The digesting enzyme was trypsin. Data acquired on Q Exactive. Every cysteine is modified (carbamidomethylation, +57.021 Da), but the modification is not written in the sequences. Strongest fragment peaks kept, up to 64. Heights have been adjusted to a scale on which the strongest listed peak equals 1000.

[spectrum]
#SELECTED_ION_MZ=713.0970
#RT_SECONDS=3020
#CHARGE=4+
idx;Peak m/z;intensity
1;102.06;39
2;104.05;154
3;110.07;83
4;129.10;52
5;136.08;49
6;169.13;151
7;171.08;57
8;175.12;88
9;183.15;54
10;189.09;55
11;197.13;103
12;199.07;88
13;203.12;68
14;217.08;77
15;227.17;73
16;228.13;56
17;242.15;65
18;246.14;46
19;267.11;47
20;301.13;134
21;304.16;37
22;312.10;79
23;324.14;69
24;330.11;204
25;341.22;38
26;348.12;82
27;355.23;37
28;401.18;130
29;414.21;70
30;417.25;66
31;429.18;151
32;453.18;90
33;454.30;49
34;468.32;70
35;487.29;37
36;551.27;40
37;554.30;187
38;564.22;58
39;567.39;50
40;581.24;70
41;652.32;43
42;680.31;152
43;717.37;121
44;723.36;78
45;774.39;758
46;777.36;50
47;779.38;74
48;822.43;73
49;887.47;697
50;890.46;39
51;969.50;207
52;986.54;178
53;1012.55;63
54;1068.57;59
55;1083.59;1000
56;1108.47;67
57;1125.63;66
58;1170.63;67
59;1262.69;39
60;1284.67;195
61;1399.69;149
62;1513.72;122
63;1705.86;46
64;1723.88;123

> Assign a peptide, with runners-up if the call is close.
ESMVVQWHEPINN(+0.98)GGSPVIGYHLER
Estimated confidence: 95%
Alternatives: none close

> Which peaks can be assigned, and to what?
m/z 175.12: y1
m/z 304.16: y2
m/z 417.25: y3
m/z 554.30: y4
m/z 717.37: y5
m/z 774.39: y6
m/z 887.47: y7
m/z 986.54: y8
m/z 1083.59: y9
m/z 1170.63: y10
m/z 1284.67: y12
m/z 1399.69: y13
m/z 1723.88: y16
m/z 217.08: b2
m/z 348.12: b3
m/z 1705.86: y16-18
m/z 199.07: b2-18
m/z 330.11: b3-18
m/z 429.18: b4-18
m/z 1108.47: b9-18
m/z 102.06: a1
m/z 189.09: a2
m/z 169.13: internal PV-28
m/z 197.13: internal PV
m/z 228.13: internal VQ
m/z 267.11: internal HE
m/z 301.13: internal YH
m/z 324.14: internal WH
m/z 414.21: internal VQW
m/z 453.18: internal WHE
m/z 551.27: internal VQWH
m/z 581.24: internal QWHE
m/z 104.05: imm M
m/z 110.07: imm H
m/z 136.08: imm Y

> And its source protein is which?
Titin (Ttn, A2ASS6), residues 25226 to 25250.

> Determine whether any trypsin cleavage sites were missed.
None.

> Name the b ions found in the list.
b2 and b3.

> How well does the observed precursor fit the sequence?
Error in ppm: -0.5 (calculated m/z 713.0973).